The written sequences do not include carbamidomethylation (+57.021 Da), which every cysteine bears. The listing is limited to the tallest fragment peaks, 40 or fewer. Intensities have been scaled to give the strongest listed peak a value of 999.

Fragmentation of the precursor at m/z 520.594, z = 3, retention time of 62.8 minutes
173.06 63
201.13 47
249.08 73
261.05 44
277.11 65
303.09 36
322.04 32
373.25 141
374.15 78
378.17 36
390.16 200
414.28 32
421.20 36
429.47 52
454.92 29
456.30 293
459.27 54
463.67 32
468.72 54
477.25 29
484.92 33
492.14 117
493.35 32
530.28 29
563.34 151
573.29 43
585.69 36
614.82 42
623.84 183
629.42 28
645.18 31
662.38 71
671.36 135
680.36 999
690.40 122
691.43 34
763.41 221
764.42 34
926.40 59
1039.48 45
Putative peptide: SLITHVCDLMSGAR (very strong)
Chemical formula: C64H110N20O21S2; Intensity explained: 55%; Bonds covered: 7 of 13; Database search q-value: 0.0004; Observed mass: 1558.760 Da; Residues the ladder does not order: S1-L2, H5-D8, G12-R14
Explained peaks: 173.06 [a2], 201.13 [b2], 261.05 [y5++], 303.09 [y3], 373.25 [y4-NH3], 390.16 [y4], 463.67 [b8++], 573.29 [y10++], 585.69 [b10++], 614.82 [y11-H2O++], 623.84 [y11++], 629.42 [b11++], 671.36 [y12-H2O++], 680.36 [y12++], 926.40 [b8], 1039.48 [b9]

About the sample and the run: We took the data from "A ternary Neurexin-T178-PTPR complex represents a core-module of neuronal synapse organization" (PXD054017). Species listed for the study: Mus musculus and Rattus norvegicus. Recorded for this sample: material: brain membrane fraction; treatment: affinity purification with anti-TAFA1; method: Orbitrap Elite, CID top10. Enzymatic digestion was performed using trypsin. Frag. method: CID. The fragment scans are low resolution (about ±0.5 m/z).